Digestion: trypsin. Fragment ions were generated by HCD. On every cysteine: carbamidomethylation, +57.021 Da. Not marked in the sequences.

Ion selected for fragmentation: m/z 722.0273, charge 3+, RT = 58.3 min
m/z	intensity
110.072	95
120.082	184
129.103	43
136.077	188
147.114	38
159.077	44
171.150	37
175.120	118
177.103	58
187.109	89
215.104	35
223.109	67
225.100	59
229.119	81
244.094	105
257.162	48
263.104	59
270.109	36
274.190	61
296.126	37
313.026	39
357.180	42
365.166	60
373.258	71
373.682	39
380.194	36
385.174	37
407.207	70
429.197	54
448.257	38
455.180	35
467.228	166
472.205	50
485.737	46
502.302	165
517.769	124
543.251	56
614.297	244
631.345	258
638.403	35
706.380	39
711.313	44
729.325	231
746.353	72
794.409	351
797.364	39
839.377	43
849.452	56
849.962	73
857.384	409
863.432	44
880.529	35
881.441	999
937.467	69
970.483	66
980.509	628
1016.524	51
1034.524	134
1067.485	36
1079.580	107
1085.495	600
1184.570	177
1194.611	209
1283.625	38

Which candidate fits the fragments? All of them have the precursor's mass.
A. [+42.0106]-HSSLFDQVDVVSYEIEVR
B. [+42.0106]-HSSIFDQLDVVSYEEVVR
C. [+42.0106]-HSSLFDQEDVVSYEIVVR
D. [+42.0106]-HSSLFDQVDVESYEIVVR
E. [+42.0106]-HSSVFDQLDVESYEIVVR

B: [+42.0106]-HSSIFDQLDVVSYEEVVR. Matched b and y fragment ions: 8 for A, 21 for B, 9 for C, 9 for D and 3 for E.

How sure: confident
Peak labels:
* 881.441 = y7
* 980.509 = y8
* 1085.495 = b9
* 857.384 = b7
* 794.409 = y6
* 631.345 = y5
* 614.297 = b5
* 729.325 = b6
* 1194.611 = y10
* 136.077 = imm. Y
* 120.082 = imm. F
* 1184.570 = b10
* 467.228 = b4
* 502.302 = y4
* 175.120 = y1
* 1079.580 = y9
* 244.094 = DQ internal
* 110.072 = imm. H
* 187.109 = VS internal
* 229.119 = LD internal
* 373.258 = y3
* 274.190 = y2
* 365.166 = b6^2+
* 263.104 = FD internal
* 543.251 = b9^2+
* 429.197 = b7^2+
* 472.205 = DQLD internal
* 257.162 = y2-NH3
* 485.737 = b8^2+
* 711.313 = b6-H2O
* 863.432 = y7-H2O
* 839.377 = b7-H2O
* 357.180 = DQL internal
* 1283.625 = b11
* 1067.485 = b9-H2O
* 215.104 = DV internal